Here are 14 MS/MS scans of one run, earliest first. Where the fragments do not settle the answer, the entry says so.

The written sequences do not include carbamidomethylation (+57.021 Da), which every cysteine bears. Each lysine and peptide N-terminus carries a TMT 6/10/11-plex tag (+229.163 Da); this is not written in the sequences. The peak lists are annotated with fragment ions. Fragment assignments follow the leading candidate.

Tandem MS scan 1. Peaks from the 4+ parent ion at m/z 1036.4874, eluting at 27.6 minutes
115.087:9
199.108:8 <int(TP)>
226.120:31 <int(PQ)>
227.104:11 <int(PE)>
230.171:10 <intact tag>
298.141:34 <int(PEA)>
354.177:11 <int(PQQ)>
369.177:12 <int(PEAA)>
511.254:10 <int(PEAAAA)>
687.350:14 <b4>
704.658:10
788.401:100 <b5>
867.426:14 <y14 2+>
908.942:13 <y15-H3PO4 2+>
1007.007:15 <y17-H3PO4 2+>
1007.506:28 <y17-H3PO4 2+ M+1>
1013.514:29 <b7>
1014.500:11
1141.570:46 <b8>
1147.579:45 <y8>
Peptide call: AQEETPQQPEAAAAVTT[Phospho]PVT[Phospho]PAGHSHPETNSNEK
Confidence in the match: toss-up, 50%
Other contenders: AQEETPQQPEAAAAVT[Phospho]TPVT[Phospho]PAGHSHPETNSNEK [long shot, 10%]; none of these [toss-up, 40%]

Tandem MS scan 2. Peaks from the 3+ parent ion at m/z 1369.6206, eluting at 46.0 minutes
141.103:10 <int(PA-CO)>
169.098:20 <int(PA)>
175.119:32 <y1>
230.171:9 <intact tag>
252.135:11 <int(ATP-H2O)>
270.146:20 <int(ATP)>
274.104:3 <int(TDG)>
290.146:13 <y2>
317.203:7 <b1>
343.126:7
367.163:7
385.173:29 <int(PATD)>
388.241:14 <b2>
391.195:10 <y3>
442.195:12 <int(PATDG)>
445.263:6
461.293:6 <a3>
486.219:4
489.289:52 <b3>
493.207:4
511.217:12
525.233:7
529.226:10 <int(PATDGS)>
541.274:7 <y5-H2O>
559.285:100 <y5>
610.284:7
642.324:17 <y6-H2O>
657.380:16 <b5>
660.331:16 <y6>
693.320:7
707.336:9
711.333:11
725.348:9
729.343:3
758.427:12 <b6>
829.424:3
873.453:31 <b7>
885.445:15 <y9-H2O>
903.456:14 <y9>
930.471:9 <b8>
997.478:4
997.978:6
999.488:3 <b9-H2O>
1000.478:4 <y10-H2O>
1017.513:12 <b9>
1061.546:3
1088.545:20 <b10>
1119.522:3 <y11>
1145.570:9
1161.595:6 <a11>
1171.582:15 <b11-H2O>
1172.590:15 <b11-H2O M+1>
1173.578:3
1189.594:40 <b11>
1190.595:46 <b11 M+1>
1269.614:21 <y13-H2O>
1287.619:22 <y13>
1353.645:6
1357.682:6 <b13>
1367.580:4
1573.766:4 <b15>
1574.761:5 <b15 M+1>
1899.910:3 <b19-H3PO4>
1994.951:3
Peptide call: SATPATDGSATPATDGSVT[Phospho]PATDGSIT[Phospho]PATDGSVTPATDR
Confidence in the match: long shot, 35%
Other contenders: SATPATDGSATPATDGS[Phospho]VTPATDGSIT[Phospho]PATDGSVTPATDR [long shot, 10%]; SATPATDGSATPATDGSVT[Phospho]PATDGS[Phospho]ITPATDGSVTPATDR [long shot, 5%]; SATPATDGSATPATDGSVTPATDGS[Phospho]IT[Phospho]PATDGSVTPATDR [long shot, 5%]; none of these [toss-up, 45%]

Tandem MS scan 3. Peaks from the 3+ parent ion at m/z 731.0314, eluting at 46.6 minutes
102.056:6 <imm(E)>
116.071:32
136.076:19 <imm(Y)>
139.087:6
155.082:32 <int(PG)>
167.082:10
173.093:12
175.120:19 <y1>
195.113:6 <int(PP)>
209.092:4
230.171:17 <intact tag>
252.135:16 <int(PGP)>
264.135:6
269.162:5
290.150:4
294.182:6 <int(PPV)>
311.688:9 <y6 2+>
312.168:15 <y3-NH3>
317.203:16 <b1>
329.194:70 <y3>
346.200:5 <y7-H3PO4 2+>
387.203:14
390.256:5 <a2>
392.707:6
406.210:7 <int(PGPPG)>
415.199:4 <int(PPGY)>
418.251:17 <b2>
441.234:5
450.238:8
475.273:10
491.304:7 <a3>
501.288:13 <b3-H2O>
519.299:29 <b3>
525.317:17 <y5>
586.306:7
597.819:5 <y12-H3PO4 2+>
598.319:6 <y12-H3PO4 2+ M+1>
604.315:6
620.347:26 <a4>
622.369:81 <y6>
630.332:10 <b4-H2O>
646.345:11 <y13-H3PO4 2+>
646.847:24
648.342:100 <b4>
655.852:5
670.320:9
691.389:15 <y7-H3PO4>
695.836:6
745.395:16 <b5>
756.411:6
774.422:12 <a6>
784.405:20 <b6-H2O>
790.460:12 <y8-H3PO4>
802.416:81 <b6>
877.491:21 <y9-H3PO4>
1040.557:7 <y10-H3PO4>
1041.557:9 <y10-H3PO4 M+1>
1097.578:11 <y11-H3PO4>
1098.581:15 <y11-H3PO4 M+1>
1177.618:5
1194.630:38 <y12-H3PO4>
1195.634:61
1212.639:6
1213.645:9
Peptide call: STTEPGPPGYSVS[Phospho]PPVPGR
Confidence in the match: near certain, 99%
Other contenders: none in contention
Elemental formula: C91[13C]4H149N23[15N]O33P | Monoisotopic mass: 2190.0561 Da | Protein: Hepatic and glial cell adhesion molecule (Hepacam, Q640R3)

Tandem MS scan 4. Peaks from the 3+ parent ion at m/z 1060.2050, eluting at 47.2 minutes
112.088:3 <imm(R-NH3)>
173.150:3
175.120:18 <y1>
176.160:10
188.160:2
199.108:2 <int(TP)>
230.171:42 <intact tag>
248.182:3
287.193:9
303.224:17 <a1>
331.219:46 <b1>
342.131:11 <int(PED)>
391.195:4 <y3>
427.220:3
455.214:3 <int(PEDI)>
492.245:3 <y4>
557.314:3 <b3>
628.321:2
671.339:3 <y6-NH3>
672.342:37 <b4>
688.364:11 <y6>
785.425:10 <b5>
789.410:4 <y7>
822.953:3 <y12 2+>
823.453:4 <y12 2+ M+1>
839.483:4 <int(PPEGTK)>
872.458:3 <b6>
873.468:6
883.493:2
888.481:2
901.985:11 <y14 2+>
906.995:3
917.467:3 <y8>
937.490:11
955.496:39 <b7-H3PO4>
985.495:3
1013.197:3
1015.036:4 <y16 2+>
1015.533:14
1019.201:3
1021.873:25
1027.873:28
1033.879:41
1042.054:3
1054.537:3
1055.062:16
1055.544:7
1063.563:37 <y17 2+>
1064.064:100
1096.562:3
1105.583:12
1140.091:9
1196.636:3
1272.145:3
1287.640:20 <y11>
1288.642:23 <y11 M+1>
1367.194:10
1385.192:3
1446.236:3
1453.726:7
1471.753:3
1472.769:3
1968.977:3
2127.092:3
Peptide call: TPEDIST[Phospho]PPEGTKPCLQTPVTSER
Confidence in the match: near certain, 98%
Other contenders: none in contention
Elemental formula: C127[13C]8H223N32[15N]2O49PS | Monoisotopic mass: 3177.5671 Da | Protein: Ankyrin-2 (Ank2, Q8C8R3)

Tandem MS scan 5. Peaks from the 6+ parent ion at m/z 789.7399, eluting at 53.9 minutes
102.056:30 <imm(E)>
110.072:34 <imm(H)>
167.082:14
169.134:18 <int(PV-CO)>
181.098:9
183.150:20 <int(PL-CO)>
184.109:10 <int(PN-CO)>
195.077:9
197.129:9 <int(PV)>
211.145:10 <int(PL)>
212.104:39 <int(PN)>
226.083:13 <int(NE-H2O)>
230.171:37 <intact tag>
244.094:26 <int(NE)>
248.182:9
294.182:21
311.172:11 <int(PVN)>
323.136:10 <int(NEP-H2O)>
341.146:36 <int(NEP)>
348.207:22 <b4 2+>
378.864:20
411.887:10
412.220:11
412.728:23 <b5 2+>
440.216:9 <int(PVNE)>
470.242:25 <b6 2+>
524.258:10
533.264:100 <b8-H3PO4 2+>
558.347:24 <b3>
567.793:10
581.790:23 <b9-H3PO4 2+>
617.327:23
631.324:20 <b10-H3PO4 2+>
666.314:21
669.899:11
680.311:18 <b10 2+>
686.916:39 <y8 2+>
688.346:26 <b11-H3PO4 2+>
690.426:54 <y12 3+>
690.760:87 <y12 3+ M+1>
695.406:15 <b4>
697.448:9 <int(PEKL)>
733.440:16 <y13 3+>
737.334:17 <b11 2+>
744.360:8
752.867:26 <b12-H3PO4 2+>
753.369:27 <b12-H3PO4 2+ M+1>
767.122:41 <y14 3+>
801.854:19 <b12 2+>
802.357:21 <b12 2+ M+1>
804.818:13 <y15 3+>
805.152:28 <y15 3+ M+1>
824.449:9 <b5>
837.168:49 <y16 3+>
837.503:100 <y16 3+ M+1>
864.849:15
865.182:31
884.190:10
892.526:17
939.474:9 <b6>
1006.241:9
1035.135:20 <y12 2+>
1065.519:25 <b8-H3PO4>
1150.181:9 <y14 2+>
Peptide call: ITNHEDGS[Phospho]PVNEPNETT[Phospho]PLTEPEKLPLKEENGK
Confidence in the match: likely, 65%
Other contenders: ITNHEDGS[Phospho]PVNEPNET[Phospho]TPLTEPEKLPLKEENGK [long shot, 20%]; none of these [long shot, 15%]
Protein: Neural cell adhesion molecule 2 (Ncam2, O35136)

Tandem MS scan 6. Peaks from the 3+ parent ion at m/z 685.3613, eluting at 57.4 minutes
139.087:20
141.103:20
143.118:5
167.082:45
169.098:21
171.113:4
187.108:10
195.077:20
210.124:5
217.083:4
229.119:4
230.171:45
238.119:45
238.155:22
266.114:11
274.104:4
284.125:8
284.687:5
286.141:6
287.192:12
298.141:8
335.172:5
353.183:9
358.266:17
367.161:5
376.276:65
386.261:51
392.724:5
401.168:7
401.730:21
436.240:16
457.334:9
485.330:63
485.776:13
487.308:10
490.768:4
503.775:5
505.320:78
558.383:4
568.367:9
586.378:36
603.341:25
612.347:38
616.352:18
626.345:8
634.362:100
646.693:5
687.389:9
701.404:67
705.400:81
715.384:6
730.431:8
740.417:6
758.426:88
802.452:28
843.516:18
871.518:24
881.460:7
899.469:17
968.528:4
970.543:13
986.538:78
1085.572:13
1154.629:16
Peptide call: no confident match

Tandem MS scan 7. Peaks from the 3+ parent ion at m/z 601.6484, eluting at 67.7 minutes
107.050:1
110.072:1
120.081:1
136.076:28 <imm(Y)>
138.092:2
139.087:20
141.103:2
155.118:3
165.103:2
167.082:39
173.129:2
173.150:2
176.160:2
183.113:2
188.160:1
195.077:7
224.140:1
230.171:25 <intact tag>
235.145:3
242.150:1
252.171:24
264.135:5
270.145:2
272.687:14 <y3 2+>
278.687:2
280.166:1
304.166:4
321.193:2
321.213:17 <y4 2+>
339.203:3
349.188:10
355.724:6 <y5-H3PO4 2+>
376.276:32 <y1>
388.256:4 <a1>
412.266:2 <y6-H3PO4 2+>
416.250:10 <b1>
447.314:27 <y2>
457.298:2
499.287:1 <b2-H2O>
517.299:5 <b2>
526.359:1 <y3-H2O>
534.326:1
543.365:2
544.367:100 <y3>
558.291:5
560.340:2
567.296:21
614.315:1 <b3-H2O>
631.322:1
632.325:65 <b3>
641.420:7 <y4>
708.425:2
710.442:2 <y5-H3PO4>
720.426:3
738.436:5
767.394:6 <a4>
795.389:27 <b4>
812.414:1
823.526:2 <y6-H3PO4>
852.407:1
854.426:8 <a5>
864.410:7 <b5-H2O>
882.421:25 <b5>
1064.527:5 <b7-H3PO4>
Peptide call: WTDYSLS[Phospho]PPAK
Confidence in the match: near certain, 99%
Other contenders: none in contention
Elemental formula: C75[13C]8H126N15[15N]2O25P | Monoisotopic mass: 1801.9057 Da | Protein: Rho guanine nucleotide exchange factor 11 (Arhgef11, Q68FM7)

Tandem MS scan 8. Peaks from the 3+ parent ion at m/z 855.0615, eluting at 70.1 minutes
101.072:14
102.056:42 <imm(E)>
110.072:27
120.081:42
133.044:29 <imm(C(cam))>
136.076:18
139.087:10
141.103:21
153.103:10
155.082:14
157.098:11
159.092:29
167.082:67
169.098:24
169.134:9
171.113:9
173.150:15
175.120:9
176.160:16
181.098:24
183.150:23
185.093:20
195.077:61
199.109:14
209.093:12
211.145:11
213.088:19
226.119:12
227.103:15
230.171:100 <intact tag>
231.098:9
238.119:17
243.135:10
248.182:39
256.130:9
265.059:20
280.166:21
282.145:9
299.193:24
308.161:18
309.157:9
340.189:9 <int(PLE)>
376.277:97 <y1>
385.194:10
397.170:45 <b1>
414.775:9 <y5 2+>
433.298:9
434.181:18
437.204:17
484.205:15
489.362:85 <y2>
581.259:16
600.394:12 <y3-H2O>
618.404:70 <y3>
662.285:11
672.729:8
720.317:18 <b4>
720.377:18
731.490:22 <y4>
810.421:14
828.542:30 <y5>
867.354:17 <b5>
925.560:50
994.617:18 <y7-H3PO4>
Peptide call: S[Phospho]PPEM[Oxidation]LESDCPS[Phospho]PLELK
Confidence in the match: very likely, 90%
Other contenders: S[Phospho]PPEM[Oxidation]LES[Phospho]DCPSPLELK [long shot, 10%]
Elemental formula: C98[13C]8H175N21[15N]2O41P2S2 | Monoisotopic mass: 2562.1442 Da | Protein: Dual specificity calcium/calmodulin-dependent 3',5'-cyclic nucleotide phosphodiesterase 1B (Pde1b, Q01065)

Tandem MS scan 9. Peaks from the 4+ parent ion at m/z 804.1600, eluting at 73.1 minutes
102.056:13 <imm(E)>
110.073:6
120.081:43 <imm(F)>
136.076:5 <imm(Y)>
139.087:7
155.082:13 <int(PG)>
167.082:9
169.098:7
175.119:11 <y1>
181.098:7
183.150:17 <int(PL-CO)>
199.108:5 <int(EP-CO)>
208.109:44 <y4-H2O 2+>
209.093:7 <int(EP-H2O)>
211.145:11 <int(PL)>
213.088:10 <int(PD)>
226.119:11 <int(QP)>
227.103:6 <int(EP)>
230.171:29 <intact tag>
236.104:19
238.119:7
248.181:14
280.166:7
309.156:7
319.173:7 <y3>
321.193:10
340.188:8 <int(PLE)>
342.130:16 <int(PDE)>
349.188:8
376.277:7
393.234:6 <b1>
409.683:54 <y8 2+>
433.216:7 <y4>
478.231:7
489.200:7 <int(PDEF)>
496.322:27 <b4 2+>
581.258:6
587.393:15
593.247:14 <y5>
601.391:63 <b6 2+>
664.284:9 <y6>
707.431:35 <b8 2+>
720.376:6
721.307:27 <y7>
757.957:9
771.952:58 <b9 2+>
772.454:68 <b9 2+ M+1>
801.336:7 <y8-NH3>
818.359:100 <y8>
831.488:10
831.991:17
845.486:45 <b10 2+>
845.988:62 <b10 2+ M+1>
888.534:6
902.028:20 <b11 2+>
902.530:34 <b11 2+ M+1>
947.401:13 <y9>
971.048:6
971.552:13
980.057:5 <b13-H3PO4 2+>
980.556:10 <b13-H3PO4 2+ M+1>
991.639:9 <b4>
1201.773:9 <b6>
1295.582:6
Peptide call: YIKQPLPDEFLSS[Phospho]PLEPGACNGSR
Confidence in the match: likely, 80%
Other contenders: YIKQPLPDEFLS[Phospho]SPLEPGACNGSR [long shot, 15%]
Protein: Ubiquitin carboxyl-terminal hydrolase 4 (Usp4, P35123)

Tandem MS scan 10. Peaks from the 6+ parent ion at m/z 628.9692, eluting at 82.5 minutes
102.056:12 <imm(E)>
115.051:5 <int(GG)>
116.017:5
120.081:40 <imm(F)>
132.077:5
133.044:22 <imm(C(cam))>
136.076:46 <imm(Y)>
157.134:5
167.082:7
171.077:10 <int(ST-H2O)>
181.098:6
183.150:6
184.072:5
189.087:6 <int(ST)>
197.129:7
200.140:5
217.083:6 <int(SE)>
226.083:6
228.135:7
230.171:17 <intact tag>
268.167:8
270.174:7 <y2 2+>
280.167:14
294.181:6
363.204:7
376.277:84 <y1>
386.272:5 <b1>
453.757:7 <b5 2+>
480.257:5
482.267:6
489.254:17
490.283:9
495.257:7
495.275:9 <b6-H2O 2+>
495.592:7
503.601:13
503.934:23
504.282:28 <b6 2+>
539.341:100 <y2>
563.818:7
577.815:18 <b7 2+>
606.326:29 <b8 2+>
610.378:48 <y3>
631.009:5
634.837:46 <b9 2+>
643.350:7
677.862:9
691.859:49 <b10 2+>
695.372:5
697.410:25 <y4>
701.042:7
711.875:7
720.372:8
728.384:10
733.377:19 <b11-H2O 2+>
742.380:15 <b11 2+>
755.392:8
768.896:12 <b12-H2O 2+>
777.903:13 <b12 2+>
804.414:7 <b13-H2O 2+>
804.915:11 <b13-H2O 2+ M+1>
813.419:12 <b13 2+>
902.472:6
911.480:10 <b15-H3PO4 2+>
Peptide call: RPEFFTFGGNTAALT[Phospho]PLS[Phospho]PSTSENCSAYK
Confidence in the match: toss-up, 55%
Other contenders: RPEFFTFGGNTAALT[Phospho]PLSPS[Phospho]TSENCSAYK [long shot, 10%]; RPEFFTFGGNTAALT[Phospho]PLSPSTS[Phospho]ENCSAYK [long shot, 10%]; RPEFFTFGGNTAALT[Phospho]PLSPST[Phospho]SENCSAYK [long shot, 10%]; none of these [long shot, 15%]
Protein: Trafficking protein particle complex 8 (Trappc8, A0A286YCX6)

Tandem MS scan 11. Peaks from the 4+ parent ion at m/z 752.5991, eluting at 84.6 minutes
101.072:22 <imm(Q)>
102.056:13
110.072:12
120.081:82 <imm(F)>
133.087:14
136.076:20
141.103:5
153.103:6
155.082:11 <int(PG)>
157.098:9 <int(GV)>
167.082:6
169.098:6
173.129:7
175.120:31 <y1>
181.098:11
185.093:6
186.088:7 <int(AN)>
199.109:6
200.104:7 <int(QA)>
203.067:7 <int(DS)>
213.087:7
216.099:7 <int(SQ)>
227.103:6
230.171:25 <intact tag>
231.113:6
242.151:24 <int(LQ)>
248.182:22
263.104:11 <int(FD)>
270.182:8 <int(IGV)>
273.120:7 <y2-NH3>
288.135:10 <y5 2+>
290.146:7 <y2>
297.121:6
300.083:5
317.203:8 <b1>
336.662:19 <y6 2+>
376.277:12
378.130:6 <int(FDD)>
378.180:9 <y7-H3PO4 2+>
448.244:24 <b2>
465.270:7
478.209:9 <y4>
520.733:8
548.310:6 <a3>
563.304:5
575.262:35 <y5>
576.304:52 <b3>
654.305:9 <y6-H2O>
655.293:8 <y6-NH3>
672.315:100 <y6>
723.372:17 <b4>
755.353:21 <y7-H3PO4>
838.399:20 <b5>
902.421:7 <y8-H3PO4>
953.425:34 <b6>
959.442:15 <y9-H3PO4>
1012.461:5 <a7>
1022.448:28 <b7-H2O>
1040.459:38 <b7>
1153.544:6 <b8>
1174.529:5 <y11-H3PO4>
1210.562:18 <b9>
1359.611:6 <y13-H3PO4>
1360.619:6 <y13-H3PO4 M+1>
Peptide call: SMQFDDSIGVLQANSQGFT[Phospho]PPGMDR
Confidence in the match: near certain, 99%
Other contenders: none in contention
Elemental formula: C122[13C]4H197N33[15N]O45PS2 | Monoisotopic mass: 3006.3456 Da | Protein: Calcium-activated potassium channel subunit alpha-1 (Kcnma1, Q08460)

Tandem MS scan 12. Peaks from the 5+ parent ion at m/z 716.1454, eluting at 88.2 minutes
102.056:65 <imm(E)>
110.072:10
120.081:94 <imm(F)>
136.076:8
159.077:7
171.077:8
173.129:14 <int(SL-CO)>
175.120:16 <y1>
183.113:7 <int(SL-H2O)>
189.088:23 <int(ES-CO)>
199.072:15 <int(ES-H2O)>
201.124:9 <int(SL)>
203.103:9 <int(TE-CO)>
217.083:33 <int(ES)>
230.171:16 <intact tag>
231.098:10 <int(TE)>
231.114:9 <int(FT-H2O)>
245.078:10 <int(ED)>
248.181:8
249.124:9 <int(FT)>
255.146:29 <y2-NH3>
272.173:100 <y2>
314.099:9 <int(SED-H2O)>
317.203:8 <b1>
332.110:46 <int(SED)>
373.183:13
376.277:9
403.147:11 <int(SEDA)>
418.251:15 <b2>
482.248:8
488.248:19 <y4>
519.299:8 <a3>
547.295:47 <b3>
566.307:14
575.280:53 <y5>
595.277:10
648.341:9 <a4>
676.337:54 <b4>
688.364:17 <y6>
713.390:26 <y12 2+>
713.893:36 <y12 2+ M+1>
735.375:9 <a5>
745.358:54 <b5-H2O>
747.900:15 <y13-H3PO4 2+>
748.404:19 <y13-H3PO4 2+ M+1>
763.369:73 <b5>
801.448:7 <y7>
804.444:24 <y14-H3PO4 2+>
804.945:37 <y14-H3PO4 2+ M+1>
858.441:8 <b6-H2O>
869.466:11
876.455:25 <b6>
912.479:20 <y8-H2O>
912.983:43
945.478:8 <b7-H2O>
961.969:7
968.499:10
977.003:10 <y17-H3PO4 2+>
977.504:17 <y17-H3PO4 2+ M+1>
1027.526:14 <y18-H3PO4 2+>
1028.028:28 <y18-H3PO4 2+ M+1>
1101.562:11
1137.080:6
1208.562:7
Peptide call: STEESLSEDAFTESELS[Phospho]PIREELLSSEPR
Confidence in the match: near certain, 99%
Other contenders: none in contention
Elemental formula: C145[13C]4H240N36[15N]O62P | Monoisotopic mass: 3575.6607 Da | Protein: Oxidation resistance protein 1 (Oxr1, Q4KMM3)

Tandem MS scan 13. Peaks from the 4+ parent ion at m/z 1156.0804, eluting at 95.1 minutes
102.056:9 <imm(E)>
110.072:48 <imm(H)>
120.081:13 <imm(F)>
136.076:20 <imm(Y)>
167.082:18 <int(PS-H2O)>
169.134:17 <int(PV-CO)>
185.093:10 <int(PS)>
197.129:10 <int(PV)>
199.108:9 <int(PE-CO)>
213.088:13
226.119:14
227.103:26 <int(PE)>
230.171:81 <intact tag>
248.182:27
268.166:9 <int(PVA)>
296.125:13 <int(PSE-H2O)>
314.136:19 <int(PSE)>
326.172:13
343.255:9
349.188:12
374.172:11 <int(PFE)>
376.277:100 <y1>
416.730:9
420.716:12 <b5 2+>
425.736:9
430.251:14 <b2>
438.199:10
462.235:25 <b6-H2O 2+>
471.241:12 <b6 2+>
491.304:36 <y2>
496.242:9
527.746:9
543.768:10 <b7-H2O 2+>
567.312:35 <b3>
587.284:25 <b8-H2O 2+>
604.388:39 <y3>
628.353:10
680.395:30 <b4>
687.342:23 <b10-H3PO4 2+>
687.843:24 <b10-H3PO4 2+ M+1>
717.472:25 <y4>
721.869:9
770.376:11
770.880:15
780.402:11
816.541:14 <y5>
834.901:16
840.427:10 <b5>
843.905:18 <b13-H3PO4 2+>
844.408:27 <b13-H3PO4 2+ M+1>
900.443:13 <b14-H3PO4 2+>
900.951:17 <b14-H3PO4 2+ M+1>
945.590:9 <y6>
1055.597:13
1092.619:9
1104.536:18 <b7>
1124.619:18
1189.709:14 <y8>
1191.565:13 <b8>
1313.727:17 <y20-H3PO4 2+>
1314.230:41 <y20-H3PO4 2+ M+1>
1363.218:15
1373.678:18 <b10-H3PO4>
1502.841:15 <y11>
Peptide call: AEHICTYSLS[Phospho]PSELPVASVEKDS[Phospho]PESPFEVIIDK
Confidence in the match: toss-up, 50%
Other contenders: AEHICTYSLS[Phospho]PSELPVAS[Phospho]VEKDSPESPFEVIIDK [long shot, 15%]; AEHICTYSLS[Phospho]PSELPVASVEKDSPES[Phospho]PFEVIIDK [long shot, 10%]; AEHICTYS[Phospho]LSPSELPVASVEKDS[Phospho]PESPFEVIIDK [long shot, 10%]; none of these [long shot, 15%]
Protein: Reticulon-3 (Rtn3, Q9ES97)

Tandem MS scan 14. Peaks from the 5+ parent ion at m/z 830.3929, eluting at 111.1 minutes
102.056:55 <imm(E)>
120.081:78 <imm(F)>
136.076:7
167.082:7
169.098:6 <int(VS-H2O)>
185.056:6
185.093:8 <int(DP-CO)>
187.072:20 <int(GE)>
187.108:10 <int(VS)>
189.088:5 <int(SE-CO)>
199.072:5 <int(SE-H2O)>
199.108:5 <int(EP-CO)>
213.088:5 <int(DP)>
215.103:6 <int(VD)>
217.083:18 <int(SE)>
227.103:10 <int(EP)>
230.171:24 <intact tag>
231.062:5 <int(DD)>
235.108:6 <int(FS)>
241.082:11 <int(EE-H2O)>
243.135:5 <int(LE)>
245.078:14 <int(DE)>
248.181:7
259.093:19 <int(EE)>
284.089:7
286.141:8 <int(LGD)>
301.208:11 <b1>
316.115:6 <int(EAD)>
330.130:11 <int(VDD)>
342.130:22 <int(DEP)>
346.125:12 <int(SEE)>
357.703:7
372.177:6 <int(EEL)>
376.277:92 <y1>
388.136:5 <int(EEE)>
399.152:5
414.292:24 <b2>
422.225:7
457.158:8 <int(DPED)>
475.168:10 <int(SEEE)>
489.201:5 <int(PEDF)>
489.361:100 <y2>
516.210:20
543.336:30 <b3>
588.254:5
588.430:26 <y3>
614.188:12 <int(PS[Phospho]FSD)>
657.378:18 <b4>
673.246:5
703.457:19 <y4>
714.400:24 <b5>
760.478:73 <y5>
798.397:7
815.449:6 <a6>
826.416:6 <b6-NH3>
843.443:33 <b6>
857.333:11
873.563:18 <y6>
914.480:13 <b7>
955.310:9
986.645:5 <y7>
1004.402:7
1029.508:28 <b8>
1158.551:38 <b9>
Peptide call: ALENGEADEPS[Phospho]FSDPEDFVDDVSEEELLGDVLK
Confidence in the match: toss-up, 40%
Other contenders: ALENGEADEPSFS[Phospho]DPEDFVDDVSEEELLGDVLK [long shot, 30%]; ALENGEADEPSFSDPEDFVDDVS[Phospho]EEELLGDVLK [long shot, 25%]
Protein: Eukaryotic translation initiation factor 3 subunit B (Eif3b, Q8JZQ9)

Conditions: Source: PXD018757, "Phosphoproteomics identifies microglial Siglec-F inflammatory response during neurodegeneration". The specimen is from Mus musculus. The sample: method: TMT labelled, phosphopeptide enrichment, LC-MS/MS. Peptides were generated by digestion with trypsin. The technique used to fragment the peptides was HCD.